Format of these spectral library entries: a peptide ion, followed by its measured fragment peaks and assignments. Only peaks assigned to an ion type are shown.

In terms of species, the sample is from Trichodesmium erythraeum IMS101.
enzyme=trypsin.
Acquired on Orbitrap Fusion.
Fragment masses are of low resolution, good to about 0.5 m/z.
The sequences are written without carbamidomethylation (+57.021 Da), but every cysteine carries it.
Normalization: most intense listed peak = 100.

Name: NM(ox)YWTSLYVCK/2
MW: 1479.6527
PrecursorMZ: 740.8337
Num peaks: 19
136.16 17 immonium Y
147.15 9 y1
159.13 13 immonium W
245.12 19 b2-NH3
262.12 100 b2
289.22 13 y2-H2O
307.19 84 y2
406.23 43 y3
425.19 30 b3
569.27 47 y4
570.26 13 y4+i
682.39 18 y5
769.34 37 y6
770.33 12 y6+i
870.41 55 y7
871.42 19 y7+i
1056.49 33 y8
1219.53 21 y9
1220.53 10 y9+i
Estimated probability: 99%

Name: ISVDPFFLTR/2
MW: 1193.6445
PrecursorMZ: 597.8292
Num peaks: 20
173.12 11 a2
175.07 5 y1
183.09 6 b2-H2O
201.14 11 b2
282.15 4 b3-H2O
389.22 3 y3
390.68 5 y6^2
536.30 10 y4
537.27 4 y4+i
683.40 9 y5
684.35 4 y5+i
763.31 6 y6-NH3
780.39 100 y6
781.38 47 y6+i
895.45 15 y7
896.42 7 y7+i
994.47 7 y8
995.47 5 y8+i
1081.49 14 y9
1082.55 9 y9+i
Estimated probability: 99%